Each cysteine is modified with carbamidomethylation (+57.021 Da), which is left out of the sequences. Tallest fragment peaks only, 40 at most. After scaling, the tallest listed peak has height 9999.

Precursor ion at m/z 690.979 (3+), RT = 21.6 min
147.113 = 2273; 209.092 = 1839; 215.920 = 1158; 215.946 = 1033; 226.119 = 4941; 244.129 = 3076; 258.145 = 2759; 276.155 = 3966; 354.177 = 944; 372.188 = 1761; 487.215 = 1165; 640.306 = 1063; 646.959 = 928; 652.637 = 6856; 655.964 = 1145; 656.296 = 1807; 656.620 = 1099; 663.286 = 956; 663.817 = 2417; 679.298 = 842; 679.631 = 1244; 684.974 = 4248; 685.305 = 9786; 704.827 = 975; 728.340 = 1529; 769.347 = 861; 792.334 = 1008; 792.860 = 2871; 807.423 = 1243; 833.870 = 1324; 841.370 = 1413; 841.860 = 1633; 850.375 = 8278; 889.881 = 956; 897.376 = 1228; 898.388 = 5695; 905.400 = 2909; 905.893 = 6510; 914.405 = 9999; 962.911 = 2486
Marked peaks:
| m/z | ion |
|---|---|
| 147.113 | y1 |
| 276.155 | y2 |
| 663.286 | y5 |
| 792.334 | y6 |
| 663.817 | y10^2 |
| 728.340 | y11^2 |
| 792.860 | y12^2 |
| 850.375 | y13^2 |
| 914.405 | y14^2 |
| 652.637 | y15^3 |
| 244.129 | b2 |
| 372.188 | b3 |
| 487.215 | b4 |
| 640.306 | b10^2 |
| 704.827 | b11^2 |
| 769.347 | b12^2 |
| 833.870 | b13^2 |
| 898.388 | b14^2 |
| 962.911 | b15^2 |
| 258.145 | y2-H2O |
| 841.370 | y13-H2O^2 |
| 841.860 | y13-NH3^2 |
| 905.400 | y14-H2O^2 |
| 905.893 | y14-NH3^2 |
| 226.119 | b2-H2O |
| 354.177 | b3-H2O |
| 889.881 | b14-NH3^2 |
| 684.974 | p-H2O^3 |
| 685.305 | p-NH3^3 |
Proposed peptides:
1. DKQDEEQRLHEEEEEK: 99%
Formula: C83H131N25O37
Monoisotopic mass: 2069.9138 Da
Bonds covered: 12 of 15
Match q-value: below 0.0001
From protein: Calreticulin (CALR, P52193)
Position in protein: 359-374
Protein's organism: Bos taurus
Order not fixed by the main ion series: Q7-H10

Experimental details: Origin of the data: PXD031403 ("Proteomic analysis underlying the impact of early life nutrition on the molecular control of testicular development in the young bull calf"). The sample was taken from Bos taurus. Recorded for this sample: material: testes parenchyma. The proteins underwent trypsin digestion. Fragmentation: HCD; instrument: Q Exactive.